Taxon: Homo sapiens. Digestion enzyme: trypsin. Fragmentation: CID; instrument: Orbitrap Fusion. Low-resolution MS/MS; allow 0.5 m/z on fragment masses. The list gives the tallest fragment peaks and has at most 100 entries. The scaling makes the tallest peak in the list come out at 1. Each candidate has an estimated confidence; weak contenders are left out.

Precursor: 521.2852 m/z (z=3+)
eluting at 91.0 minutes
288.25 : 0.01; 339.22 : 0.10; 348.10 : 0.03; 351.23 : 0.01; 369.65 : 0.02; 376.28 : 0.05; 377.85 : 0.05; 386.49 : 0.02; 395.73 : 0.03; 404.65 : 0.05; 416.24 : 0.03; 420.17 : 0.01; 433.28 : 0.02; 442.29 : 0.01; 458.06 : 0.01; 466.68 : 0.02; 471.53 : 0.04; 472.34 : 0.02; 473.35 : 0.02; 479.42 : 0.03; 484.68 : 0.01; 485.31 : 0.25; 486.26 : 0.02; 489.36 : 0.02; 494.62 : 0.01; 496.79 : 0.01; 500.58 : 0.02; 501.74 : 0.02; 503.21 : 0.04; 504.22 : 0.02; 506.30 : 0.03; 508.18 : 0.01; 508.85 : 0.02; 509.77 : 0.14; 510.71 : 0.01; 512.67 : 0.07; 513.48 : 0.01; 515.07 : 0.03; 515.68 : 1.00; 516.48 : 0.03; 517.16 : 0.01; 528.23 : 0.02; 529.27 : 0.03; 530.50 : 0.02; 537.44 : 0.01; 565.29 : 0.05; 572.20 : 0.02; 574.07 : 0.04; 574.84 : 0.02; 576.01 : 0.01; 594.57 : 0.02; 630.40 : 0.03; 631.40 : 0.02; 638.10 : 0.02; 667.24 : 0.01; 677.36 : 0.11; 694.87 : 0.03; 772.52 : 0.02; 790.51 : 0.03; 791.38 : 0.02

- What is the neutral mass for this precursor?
  That works out to 1560.834 Da: (m/z − 1.00728) × 3.

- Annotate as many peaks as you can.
  y3	416.24
y4	529.27
y5	630.40
y6	790.51
y6++	395.73
b2	503.21
b2-H2O	485.31
parent-H2O+++	515.68
b2-H2O isotope	486.26

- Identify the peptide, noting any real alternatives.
  [TMT6plex]-C[Carbamidomethyl]LPTAC[Carbamidomethyl]TIQLR (confidence 99%)

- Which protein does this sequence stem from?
  von Willebrand factor (VWF, P04275), residues 2644 to 2654.

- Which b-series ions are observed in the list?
  b2.

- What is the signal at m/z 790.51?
  The ion at m/z 790.51 is y6, corresponding to the last 6 residues (CTIQLR), charge 1+.